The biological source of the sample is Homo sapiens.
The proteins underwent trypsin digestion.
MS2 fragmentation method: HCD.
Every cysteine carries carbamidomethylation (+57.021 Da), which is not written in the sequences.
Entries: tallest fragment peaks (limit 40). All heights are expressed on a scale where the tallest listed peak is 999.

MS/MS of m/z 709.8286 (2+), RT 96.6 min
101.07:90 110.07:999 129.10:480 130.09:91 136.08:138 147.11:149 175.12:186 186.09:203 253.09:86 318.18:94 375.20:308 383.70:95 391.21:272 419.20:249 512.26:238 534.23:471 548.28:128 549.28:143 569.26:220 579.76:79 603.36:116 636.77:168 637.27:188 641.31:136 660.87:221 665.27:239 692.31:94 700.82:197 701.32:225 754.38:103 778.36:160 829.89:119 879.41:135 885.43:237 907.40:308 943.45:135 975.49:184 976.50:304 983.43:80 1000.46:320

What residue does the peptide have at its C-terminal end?
Residue: lysine (K).

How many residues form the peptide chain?
The peptide has 13 residues.

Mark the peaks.
101.07 Q immonium | 110.07 H immonium | 129.10 y1-H2O | 130.09 y1-NH3 | 147.11 y1 | 253.09 internal HD | 318.18 y3 | 375.20 y4 | 391.21 a4 | 419.20 b4 | 512.26 y5 | 534.23 b5 | 569.26 y10++ | 579.76 b11++ | 636.77 b12++ | 637.27 a6 | 641.31 y6 | 665.27 b6 | 700.82 parent-H2O++ | 701.32 parent-NH3++ | 754.38 y7 | 778.36 b7 | 885.43 y8 | 907.40 b8 | 983.43 y9-NH3 | 1000.46 y9

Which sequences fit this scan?
[Gln->pyro-Glu]-QGIHDMLEHGGNK, probability 99%

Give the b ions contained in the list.
b4, b5, b6, b7, b8, b11 and b12.

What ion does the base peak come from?
Peak m/z 110.07 -> H immonium: the immonium ion of histidine.

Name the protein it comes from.
Parkin coregulated gene protein (PACRG, Q96M98), residues 129 to 141.

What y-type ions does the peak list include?
y1, y3, y4, y5, y6, y7, y8, y9 and y10.